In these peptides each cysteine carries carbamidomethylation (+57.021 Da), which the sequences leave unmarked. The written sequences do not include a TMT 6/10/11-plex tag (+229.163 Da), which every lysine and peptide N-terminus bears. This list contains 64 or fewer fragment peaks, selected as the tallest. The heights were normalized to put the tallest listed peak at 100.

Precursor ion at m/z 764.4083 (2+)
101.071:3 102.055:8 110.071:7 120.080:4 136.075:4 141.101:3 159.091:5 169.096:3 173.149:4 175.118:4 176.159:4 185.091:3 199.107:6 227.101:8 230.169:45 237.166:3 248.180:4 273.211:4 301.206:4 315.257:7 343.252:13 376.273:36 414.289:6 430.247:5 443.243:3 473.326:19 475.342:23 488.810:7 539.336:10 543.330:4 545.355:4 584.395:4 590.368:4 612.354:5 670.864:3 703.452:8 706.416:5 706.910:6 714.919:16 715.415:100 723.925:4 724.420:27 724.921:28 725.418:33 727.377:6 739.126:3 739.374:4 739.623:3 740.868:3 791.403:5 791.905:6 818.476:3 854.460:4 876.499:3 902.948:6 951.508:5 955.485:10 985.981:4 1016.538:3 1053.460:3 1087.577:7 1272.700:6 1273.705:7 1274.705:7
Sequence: IAES[Phospho]DIDVK
Confidence: 99%
Modified residues: phosphorylation on S4 | Elemental formula: C58[13C]8H113N12[15N]2O24P | Monoisotopic mass: 1526.7999 Da | Backbone bonds with an ion: 8 of 8 | Protein match: Pleckstrin homology domain-containing family A member 7 isoform X1 (plekha7b, A0AB32TVT3) | Organism: Danio rerio | Stretches of unproven order: none
Labelled peaks:
101.071 3 unknown
102.055 8 imm E
110.071 7 unknown
120.080 4 unknown
136.075 4 unknown
141.101 3 unknown
159.091 5 unknown
169.096 3 unknown
173.149 4 unknown
175.118 4 unknown
176.159 4 unknown
185.091 3 unknown
199.107 6 unknown
227.101 8 unknown
230.169 45 tag ion
237.166 3 unknown
248.180 4 unknown
273.211 4 unknown
301.206 4 unknown
315.257 7 a(1)
343.252 13 b(1)
376.273 36 y(1)
414.289 6 b(2)
430.247 5 unknown
443.243 3 unknown
473.326 19 unknown
475.342 23 y(2)
488.810 7 unknown
539.336 10 unknown
543.330 4 b(3)
545.355 4 unknown
584.395 4 unknown
590.368 4 y(3)
612.354 5 b(4)-H3PO4
670.864 3 unknown
703.452 8 y(4)
706.416 5 unknown
706.910 6 unknown
714.919 16 unknown
715.415 100 precursor-H3PO4^2+
723.925 4 unknown
724.420 27 unknown
724.921 28 unknown
725.418 33 unknown
727.377 6 b(5)-H3PO4
739.126 3 unknown
739.374 4 unknown
739.623 3 unknown
740.868 3 unknown
791.403 5 unknown
791.905 6 unknown
818.476 3 y(5)
854.460 4 unknown
876.499 3 unknown
902.948 6 unknown
951.508 5 unknown
955.485 10 b(7)-H3PO4
985.981 4 unknown
1016.538 3 y(7)-H3PO4
1053.460 3 b(7)
1087.577 7 y(8)-H3PO4
1272.700 6 unknown
1273.705 7 unknown
1274.705 7 unknown

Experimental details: Organism: Danio rerio. Recorded for this sample: material: liver; extract: IMAC phosphopeptide enrichment; tmt mix: wild type and elovl6 knockout livers. The sample was digested using trypsin. For these measurements the instrument was Q Exactive Plus and fragmentation was done by HCD.